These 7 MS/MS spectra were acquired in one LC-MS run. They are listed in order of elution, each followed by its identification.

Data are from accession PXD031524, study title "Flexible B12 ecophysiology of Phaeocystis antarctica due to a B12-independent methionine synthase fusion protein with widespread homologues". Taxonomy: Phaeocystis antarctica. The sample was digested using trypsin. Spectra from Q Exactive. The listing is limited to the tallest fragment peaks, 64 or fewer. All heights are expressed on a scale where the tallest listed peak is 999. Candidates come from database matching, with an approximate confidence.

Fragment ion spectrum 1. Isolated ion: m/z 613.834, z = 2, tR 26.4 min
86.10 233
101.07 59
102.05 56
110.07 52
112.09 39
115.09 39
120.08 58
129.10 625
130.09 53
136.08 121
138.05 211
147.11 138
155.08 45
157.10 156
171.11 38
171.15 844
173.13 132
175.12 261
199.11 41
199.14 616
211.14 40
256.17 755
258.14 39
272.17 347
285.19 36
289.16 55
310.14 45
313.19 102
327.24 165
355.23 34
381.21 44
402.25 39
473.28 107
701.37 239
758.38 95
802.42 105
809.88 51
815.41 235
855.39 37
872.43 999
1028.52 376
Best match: VVGVGGGGGNAINR
Est. probability: 99%
Chemical formula: C50H87N19O17
Protein match: Tubulin/FtsZ GTPase domain-containing protein (PANT1444_LOCUS8144, A0A7S0HLG6)
Interpreted peaks: 86.10 (immonium L/I) | 112.09 (immonium R-NH3) | 129.10 (internal VG-CO) | 157.10 (internal VG) | 171.15 (a2) | 175.12 (y1) | 199.14 (b2) | 256.17 (b3) | 289.16 (y2) | 313.19 (internal VGVG) | 327.24 (a4) | 355.23 (b4) | 402.25 (y3) | 473.28 (y4) | 701.37 (y7) | 758.38 (y8) | 815.41 (y9) | 872.43 (y10) | 1028.52 (y12)

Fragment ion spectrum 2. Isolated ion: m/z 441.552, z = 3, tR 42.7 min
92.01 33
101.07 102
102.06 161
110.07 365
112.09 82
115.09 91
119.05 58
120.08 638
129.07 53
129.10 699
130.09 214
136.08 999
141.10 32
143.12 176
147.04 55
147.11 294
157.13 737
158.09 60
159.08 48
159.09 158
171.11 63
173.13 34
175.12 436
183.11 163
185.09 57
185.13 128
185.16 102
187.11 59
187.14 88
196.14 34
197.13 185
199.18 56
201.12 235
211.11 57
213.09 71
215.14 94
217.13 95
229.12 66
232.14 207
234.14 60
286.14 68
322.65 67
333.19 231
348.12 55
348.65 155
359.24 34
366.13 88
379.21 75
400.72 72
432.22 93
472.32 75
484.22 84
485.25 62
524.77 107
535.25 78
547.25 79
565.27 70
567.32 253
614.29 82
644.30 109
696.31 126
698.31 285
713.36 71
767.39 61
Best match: EVDLGIPDHDGR
Est. probability: 90%
Chemical formula: C55H87N17O21
Protein match: Vesicle-fusing ATPase (PANT1444_LOCUS8170, A0A7S0HIX5)
Interpreted peaks: 102.06 (a1) | 110.07 (immonium H) | 112.09 (immonium R-NH3) | 158.09 (y1-NH3) | 175.12 (y1) | 201.12 (a2) | 211.11 (b2-H2O) | 229.12 (b2) | 232.14 (y2) | 348.65 (y6²⁺) | 484.22 (y4) | 696.31 (y6)

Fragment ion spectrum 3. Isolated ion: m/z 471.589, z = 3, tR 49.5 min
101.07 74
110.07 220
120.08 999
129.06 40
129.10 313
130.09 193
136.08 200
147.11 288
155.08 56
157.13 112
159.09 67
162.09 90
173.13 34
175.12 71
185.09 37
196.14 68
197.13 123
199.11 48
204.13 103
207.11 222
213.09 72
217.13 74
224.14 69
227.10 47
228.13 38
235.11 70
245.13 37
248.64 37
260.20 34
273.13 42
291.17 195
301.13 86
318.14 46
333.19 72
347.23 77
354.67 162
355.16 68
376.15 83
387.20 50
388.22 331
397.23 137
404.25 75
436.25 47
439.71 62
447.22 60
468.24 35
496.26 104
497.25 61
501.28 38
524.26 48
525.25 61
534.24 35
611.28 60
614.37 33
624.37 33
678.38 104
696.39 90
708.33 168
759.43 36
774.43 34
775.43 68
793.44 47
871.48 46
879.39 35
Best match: QLYHPEQLISGK
Est. probability: 99%
Chemical formula: C64H101N17O19
Protein match: Tubulin alpha chain (PANT1444_LOCUS2143, A0A7S0E048)
Interpreted peaks: 101.07 (a1) | 110.07 (immonium H) | 129.10 (y1-H2O) | 130.09 (y1-NH3) | 136.08 (immonium Y) | 147.11 (y1) | 204.13 (y2) | 224.14 (b2-H2O) | 291.17 (y3) | 355.16 (internal PEQ) | 387.20 (b3-H2O) | 404.25 (y4) | 436.25 (y8²⁺) | 439.71 (b7-H2O²⁺) | 468.24 (internal PEQL) | 496.26 (b8-H2O²⁺) | 524.26 (b4-H2O) | 525.25 (b4-NH3) | 774.43 (y7) | 871.48 (y8) | 879.39 (b7-NH3)

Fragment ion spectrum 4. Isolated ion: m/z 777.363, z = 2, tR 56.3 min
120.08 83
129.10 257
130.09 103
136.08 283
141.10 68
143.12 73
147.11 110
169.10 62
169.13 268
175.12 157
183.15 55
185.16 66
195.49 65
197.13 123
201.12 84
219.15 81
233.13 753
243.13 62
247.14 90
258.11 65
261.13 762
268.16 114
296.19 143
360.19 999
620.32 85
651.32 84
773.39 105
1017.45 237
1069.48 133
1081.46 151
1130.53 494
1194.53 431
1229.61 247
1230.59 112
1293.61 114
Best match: M[Oxidation]LVIDEADEM[Oxidation]LSR
Est. probability: 90%
Chemical formula: C63H108N16O25S2
Protein match: RNA helicase (PANT1444_LOCUS2706, A0A7S0E1Y7)
Interpreted peaks: 175.12 (y1) | 197.13 (b2-CH4SO) | 201.12 (internal LS) | 233.13 (a2) | 261.13 (b2) | 360.19 (b3) | 651.32 (y5) | 1017.45 (y9-CH4SO) | 1081.46 (y9) | 1130.53 (y10-CH4SO) | 1194.53 (y10) | 1229.61 (y11-CH4SO) | 1293.61 (y11)

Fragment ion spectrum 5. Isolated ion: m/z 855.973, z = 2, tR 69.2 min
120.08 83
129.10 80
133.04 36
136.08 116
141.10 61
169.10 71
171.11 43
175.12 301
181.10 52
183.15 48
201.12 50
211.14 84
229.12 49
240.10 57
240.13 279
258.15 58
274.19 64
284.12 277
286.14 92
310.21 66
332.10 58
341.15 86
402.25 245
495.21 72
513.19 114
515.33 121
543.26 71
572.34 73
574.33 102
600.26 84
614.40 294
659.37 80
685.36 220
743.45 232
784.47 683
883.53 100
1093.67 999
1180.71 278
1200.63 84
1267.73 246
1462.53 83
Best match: GTVADSSPIVPISAQLR
Est. probability: 99%
Chemical formula: C74H127N21O25
Protein match: protein-synthesizing GTPase (PANT1444_LOCUS15271, A0A7S0EZC6)
Interpreted peaks: 171.11 (internal VA) | 175.12 (y1) | 183.15 (internal PI-CO) | 201.12 (internal TV) | 211.14 (internal PI) | 240.13 (b3-H2O) | 258.15 (b3) | 286.14 (internal VAD) | 310.21 (internal PIV) | 574.33 (y5) | 600.26 (b7-H2O) | 784.47 (y7) | 883.53 (y8) | 1093.67 (y10) | 1180.71 (y11) | 1267.73 (y12)

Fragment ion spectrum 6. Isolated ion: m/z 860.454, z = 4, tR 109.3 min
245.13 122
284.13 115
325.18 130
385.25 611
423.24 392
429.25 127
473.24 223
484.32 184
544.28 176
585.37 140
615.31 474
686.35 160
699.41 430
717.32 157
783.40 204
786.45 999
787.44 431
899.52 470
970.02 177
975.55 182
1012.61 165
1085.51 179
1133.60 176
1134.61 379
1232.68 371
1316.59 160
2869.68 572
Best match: AIPFLDAAPALDGTM[Oxidation]PGDKGFDPLLLSNTVPLR
Est. probability: 90%
Chemical formula: C156H248N38O47S
Protein match: Uncharacterized protein (PANT1444_LOCUS13076, A0A7S0EXK0)
Interpreted peaks: 245.13 (internal PF) | 385.25 (y3) | 429.25 (b4) | 473.24 (internal PFLD) | 484.32 (y4) | 544.28 (internal PFLDA) | 585.37 (y5) | 615.31 (internal PFLDAA) | 699.41 (y6) | 786.45 (y7) | 899.52 (y8) | 1012.61 (y9)

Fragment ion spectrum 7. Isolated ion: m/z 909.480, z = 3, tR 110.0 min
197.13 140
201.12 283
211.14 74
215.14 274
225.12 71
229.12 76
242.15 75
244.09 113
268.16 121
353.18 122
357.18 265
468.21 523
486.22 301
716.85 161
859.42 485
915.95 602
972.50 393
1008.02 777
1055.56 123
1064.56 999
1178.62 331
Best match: ELQDIIAILGLDELSEEDRQTVAR
Est. probability: 90%
Chemical formula: C116H196N32O43
Protein match: ATP synthase subunit beta (atpB, G9FI98)
Interpreted peaks: 201.12 (internal LS) | 215.14 (a2) | 225.12 (b2-H2O) | 229.12 (internal DI) | 242.15 (internal LQ) | 244.09 (internal QD) | 353.18 (b3-H2O) | 357.18 (internal LQD) | 468.21 (b4-H2O) | 486.22 (b4) | 716.85 (y12²⁺) | 859.42 (y15²⁺) | 915.95 (y16²⁺) | 972.50 (y17²⁺) | 1008.02 (y18²⁺) | 1055.56 (y19-H2O²⁺) | 1064.56 (y19²⁺) | 1178.62 (y21²⁺)